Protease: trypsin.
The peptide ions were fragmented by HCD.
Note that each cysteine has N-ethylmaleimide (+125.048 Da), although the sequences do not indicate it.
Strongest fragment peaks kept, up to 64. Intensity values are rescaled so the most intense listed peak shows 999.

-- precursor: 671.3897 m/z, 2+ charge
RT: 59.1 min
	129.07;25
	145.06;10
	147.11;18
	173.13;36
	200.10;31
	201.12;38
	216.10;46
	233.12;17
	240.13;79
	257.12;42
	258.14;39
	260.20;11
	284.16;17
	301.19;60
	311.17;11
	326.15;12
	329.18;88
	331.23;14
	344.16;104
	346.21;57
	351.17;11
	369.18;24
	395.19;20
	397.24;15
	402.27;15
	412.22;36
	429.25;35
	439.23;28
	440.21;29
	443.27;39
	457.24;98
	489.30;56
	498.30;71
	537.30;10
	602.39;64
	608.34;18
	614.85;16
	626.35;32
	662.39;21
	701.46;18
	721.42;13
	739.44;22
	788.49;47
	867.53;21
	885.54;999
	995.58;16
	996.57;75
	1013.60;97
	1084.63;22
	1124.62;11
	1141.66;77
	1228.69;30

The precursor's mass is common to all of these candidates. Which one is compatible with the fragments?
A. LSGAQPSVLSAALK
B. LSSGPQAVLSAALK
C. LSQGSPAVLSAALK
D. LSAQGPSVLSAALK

(A)
Ion types: b and y; matched: 19 for A, 11 for B, 13 for C and 15 for D.

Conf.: 99%
Peak labels:
885.54  y9
344.16  int SGAQ
457.24  b5
1013.60  y10
329.18  b4
240.13  b3-H2O
1141.66  y12
996.57  y10-NH3
498.30  y10-H2O^2
602.39  y6
301.19  a4
489.30  y5
788.49  y8
216.10  int SGA
257.12  int GAQ
258.14  b3
443.27  y9^2
201.12  b2
412.22  int QPSV
173.13  a2
429.25  a5
200.10  int AQ
1228.69  y13
440.21  b5-NH3
439.23  b5-H2O
129.07  int GA
1084.63  y11
662.39  precursor-H2O^2
867.53  y9-H2O
701.46  y7
147.11  y1
284.16  int PSV
614.85  y13^2
995.58  y10-H2O
397.24  int PSVL
402.27  y4
331.23  y3
260.20  y2
1124.62  y12-NH3
311.17  b4-H2O
145.06  int SG